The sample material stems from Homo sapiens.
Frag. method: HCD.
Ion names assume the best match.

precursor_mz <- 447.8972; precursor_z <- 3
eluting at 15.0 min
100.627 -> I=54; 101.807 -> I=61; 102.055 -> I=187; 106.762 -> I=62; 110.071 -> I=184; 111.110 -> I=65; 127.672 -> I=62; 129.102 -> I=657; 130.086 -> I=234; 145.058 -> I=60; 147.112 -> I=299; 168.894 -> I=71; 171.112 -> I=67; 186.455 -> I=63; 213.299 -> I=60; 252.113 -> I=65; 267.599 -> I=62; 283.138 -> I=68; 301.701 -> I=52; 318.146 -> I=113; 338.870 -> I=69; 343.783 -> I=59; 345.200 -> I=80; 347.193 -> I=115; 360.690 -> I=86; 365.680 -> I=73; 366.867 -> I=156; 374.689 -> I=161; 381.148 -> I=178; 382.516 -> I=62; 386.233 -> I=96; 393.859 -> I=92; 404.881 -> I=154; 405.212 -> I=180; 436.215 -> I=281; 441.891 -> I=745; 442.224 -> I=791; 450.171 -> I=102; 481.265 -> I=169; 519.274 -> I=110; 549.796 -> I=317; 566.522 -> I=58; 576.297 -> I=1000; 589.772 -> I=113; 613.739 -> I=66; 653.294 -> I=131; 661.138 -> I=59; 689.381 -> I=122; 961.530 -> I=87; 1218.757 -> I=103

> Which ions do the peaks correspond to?
102.055: a1
110.071: immonium H
129.102: y1-H2O
130.086: y1-NH3
147.112: y1
171.112: int LG
318.146: b6-H2O 2+
345.200: y7 2+
347.193: y3
366.867: y11 3+
374.689: b7-H2O 2+
381.148: b3
404.881: y12 3+
405.212: y12 3+ 13C
441.891: prec-H2O 3+
442.224: prec-NH3 3+
450.171: b4-H2O
481.265: y10 2+
519.274: y5
549.796: y11 2+
576.297: y6
589.772: b12-NH3 2+
653.294: b6
689.381: y7
961.530: y10

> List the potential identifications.
ENHSGKLGATAEK
Certainty: firm